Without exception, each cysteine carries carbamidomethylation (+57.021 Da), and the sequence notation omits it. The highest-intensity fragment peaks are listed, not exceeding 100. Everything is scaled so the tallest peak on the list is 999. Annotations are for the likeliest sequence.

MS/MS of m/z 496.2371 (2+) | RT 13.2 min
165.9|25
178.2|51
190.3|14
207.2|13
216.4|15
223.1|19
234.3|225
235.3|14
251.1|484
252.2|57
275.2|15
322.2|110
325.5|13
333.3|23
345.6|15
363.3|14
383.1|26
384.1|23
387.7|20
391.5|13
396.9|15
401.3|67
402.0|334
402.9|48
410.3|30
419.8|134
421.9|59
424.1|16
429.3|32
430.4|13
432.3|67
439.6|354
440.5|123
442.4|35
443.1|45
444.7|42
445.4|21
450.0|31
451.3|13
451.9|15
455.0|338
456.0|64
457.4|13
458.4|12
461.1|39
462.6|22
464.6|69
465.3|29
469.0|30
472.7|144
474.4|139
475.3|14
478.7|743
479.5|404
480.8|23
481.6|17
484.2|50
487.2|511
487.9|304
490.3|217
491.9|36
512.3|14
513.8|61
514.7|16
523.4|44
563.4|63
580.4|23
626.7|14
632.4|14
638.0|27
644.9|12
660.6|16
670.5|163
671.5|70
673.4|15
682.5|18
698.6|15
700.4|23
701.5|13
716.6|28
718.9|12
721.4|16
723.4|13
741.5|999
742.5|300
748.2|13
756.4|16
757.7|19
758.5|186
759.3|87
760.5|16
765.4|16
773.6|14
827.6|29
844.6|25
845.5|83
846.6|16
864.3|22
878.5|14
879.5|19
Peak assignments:
ion	m/z
y_2+	234.3
y_4+	523.4
y_5+	670.5
y_6+	741.5
y_7++	439.6
b_2+	251.1
b_3+	322.2
b_6+	758.5
b_7+	845.5
b_7-H2O+	827.6
parent-H2O++	487.2
y_5+ M+1	671.5
y_6+ M+1	742.5
b_7+ M+1	846.6
Proposed sequence: LHAFCESK
Chance of being right: 99%
Calculated mass: 990.4593 Da | Mass error: +0.3 ppm | Intensity explained: 42% | Measured neutral mass: 990.460 Da

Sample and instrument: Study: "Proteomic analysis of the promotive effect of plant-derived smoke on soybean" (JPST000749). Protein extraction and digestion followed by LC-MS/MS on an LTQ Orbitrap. Sample conditions: organism: Glycine max (soybean). Digestion was done with trypsin. Measured on LTQ Orbitrap. Expect fragment mass errors of up to 0.5 m/z.